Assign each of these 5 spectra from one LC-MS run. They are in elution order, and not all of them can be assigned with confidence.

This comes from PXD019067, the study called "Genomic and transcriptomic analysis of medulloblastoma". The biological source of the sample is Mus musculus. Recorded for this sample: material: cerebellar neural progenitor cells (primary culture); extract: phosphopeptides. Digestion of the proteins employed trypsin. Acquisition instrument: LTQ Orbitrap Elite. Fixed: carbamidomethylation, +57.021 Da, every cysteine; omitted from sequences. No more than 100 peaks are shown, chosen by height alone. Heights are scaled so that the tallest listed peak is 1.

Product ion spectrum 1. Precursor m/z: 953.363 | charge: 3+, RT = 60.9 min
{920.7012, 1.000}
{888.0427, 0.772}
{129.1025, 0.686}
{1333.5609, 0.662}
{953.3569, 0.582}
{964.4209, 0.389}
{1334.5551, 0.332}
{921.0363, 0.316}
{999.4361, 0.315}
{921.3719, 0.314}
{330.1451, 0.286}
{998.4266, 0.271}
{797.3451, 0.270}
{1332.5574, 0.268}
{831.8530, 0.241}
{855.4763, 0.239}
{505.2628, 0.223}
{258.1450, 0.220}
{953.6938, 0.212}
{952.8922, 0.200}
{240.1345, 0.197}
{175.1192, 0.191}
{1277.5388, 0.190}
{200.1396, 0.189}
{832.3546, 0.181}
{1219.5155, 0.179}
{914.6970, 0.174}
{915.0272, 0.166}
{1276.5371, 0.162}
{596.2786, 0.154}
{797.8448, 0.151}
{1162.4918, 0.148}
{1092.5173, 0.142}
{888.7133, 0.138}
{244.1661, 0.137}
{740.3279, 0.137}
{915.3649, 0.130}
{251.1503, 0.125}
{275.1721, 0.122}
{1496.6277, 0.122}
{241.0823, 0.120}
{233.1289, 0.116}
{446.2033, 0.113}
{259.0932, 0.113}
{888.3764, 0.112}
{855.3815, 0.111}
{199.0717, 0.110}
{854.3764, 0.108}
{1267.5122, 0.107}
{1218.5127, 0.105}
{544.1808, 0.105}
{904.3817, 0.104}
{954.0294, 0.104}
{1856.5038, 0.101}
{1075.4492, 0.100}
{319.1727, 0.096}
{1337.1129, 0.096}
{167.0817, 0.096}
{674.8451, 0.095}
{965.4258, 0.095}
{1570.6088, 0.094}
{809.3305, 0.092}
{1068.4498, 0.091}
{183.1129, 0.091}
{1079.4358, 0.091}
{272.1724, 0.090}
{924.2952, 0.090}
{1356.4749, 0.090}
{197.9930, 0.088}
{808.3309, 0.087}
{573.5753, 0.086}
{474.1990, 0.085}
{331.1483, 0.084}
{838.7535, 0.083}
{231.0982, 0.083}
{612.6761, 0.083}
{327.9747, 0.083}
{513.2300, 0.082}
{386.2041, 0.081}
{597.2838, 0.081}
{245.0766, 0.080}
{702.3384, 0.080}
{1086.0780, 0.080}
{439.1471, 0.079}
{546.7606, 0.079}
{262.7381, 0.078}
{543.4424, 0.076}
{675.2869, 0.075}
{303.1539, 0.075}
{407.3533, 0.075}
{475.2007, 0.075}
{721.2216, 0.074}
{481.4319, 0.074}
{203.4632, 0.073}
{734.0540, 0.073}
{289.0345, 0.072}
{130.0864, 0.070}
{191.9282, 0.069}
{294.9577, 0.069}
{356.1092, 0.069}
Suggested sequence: KAS[Phospho]EDES[Phospho]DLEDEEEKSQEDTEQK
Estimated confidence: 90%
Other contenders: nothing close
Ions assigned: 129.10 (y1-H2O+), 130.09 (y1-NH3+), 183.11 (b2-NH3+), 200.14 (b2+), 258.15 (y2-NH3+), 275.17 (y2+), 386.20 (y3-H2O+), 474.20 (y8-NH3++), 505.26 (y4+), 513.23 (b5-H3PO4+), 546.76 (y9++), 740.33 (y12++), 920.70 (prec-H3PO4+++), 921.04 (prec-H3PO4+++ isotope), 921.37 (prec-H3PO4+++ 2nd isotope), 924.30 (b8-H3PO4+), 953.36 (prec+++), 953.69 (prec+++ isotope), 954.03 (prec+++ 2nd isotope), 964.42 (y8+), 965.43 (y8+ isotope), 1075.45 (y18-H3PO4++), 1092.52 (y9+), 1333.56 (y11-NH3+), 1334.56 (y11-NH3+ isotope), 1356.47 (b22++)

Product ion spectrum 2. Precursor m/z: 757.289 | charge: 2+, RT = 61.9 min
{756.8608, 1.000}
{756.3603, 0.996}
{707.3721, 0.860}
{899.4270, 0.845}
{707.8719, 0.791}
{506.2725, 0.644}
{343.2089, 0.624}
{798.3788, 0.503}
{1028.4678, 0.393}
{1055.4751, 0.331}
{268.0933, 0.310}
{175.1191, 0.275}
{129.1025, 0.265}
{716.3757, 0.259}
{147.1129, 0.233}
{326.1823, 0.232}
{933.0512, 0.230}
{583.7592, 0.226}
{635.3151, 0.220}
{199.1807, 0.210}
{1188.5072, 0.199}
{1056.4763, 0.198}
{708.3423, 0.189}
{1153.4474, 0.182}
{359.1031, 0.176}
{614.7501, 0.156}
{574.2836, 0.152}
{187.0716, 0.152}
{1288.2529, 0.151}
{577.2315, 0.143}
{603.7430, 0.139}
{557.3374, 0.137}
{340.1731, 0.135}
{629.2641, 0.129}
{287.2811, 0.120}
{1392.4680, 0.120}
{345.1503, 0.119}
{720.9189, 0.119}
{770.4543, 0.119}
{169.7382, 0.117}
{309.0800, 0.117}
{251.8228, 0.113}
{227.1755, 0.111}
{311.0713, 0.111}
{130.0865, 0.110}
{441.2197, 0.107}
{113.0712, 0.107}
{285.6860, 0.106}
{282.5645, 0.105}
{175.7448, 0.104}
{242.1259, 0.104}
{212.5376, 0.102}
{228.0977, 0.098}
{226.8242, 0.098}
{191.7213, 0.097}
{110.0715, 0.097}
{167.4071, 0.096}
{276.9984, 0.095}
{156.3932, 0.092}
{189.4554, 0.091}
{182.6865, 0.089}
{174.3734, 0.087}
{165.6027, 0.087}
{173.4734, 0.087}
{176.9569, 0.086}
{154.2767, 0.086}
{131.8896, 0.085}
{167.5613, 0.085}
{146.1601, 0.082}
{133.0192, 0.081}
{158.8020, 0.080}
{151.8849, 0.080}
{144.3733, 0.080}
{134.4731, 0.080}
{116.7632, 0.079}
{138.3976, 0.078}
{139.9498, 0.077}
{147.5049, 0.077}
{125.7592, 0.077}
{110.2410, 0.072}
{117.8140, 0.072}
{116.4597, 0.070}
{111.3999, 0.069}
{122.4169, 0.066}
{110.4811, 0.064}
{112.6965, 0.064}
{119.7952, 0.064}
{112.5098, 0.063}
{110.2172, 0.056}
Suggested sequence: ASS[Phospho]CETYEYPAR
Estimated confidence: 65%
Other contenders: AS[Phospho]SCETYEYPAR, 30%
Ions assigned (first sequence): 175.12 (y1+), 228.10 (b3-H3PO4+), 326.18 (y3-NH3+), 343.21 (y3+), 506.27 (y4+), 629.26 (y10-H3PO4++), 635.32 (y5+), 798.38 (y6+), 899.43 (y7+), 1028.47 (y8+), 1188.51 (y9+)

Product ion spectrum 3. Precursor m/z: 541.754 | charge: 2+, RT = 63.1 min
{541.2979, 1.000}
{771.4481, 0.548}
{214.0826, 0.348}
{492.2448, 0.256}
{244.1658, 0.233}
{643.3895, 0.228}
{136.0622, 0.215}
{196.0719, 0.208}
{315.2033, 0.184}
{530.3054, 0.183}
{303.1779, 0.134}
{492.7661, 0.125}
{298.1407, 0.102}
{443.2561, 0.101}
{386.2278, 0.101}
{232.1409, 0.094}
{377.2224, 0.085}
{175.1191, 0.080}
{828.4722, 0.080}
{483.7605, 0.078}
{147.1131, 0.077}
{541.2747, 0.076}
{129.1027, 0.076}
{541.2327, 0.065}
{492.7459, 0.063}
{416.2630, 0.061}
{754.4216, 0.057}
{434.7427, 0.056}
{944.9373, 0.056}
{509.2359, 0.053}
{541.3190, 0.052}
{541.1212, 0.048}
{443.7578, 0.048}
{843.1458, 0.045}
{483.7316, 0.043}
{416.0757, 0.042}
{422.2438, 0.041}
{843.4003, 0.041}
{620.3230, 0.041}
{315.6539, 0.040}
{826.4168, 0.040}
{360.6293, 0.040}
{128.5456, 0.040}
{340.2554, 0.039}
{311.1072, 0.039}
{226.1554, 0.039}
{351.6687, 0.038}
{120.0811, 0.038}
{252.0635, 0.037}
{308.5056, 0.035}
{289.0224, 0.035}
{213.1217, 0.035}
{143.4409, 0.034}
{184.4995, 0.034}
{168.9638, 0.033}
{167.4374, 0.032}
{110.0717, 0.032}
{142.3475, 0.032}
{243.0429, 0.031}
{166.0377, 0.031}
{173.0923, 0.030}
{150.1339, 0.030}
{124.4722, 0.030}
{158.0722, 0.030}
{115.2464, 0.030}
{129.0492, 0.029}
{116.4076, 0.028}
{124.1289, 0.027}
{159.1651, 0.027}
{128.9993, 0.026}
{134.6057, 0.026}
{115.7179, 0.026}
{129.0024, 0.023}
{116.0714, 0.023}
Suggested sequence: S[Phospho]SGQLNLAGR
Estimated confidence: 55%
Other contenders: SS[Phospho]GQLNLAGR, 45%
Ions assigned (first sequence): 175.12 (y1+), 214.08 (b3-H3PO4+), 232.14 (y2+), 303.18 (y3+), 386.23 (y7++), 416.26 (y4+), 492.77 (prec-H3PO4++), 530.31 (y5+), 643.39 (y6+), 754.42 (y7-NH3+), 771.45 (y7+), 828.47 (y8+)

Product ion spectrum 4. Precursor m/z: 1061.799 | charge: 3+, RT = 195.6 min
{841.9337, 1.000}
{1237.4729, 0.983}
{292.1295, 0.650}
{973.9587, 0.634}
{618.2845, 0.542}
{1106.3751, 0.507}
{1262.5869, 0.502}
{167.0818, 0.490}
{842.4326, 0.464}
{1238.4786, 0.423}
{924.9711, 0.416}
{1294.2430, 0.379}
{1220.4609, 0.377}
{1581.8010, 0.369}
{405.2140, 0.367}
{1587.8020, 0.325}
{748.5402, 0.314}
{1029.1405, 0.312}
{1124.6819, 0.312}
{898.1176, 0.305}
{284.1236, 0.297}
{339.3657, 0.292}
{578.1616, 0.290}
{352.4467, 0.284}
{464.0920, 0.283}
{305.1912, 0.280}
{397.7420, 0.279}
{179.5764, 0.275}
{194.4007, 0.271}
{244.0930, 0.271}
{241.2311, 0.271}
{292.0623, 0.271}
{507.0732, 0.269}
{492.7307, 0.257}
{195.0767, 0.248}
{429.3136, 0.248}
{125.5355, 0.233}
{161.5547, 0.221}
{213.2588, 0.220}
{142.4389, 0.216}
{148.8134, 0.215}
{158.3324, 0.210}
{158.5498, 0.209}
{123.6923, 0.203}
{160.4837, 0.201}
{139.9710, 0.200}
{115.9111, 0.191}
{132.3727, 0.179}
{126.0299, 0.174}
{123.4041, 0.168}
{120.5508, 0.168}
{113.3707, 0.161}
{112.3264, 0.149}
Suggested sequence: HS[Phospho]SGEQETSTLPS[Phospho]PPLLTTVEDVNQDNK
Estimated confidence: 30%
Other contenders: HSS[Phospho]GEQETSTLPS[Phospho]PPLLTTVEDVNQDNK, 25%
Ions assigned (first sequence): 578.16 (b5+), 618.28 (y5+), 841.93 (y15++), 842.43 (y15++ isotope), 924.97 (y17-H3PO4++), 973.96 (y17++), 1029.14 (prec-H3PO4+++), 1106.38 (b10-H2O+), 1237.47 (b11+), 1238.48 (b11+ isotope), 1262.59 (y11+)

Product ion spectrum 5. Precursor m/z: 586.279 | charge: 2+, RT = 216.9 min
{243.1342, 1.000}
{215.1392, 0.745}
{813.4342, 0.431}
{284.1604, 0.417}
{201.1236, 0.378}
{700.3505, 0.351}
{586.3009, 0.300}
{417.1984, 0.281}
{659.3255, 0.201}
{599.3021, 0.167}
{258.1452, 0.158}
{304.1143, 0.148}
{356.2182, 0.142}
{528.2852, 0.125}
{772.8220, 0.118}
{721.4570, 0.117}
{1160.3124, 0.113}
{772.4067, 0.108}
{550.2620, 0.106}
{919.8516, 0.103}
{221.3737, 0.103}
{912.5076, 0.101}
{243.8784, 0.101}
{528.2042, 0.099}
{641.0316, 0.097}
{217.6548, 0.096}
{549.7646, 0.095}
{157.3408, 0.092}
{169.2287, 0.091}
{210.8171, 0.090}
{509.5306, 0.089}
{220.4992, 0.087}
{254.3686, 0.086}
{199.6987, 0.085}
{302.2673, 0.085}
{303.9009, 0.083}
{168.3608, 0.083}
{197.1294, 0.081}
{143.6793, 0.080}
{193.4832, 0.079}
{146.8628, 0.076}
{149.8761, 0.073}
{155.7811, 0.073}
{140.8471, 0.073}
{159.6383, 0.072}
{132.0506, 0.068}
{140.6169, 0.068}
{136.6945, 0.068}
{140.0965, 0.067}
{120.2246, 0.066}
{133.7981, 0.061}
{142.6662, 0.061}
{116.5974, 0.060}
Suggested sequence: IELTSDLTS[Phospho]L
Estimated confidence: 90%
Other contenders: IELTSDLT[Phospho]SL, 10%
Ions assigned (first sequence): 201.12 (y2-H3PO4+), 215.14 (a2+), 243.13 (b2+), 304.11 (internal-TSD), 356.22 (b3+), 417.20 (internal-LTSD), 659.33 (b6+), 772.41 (b7+)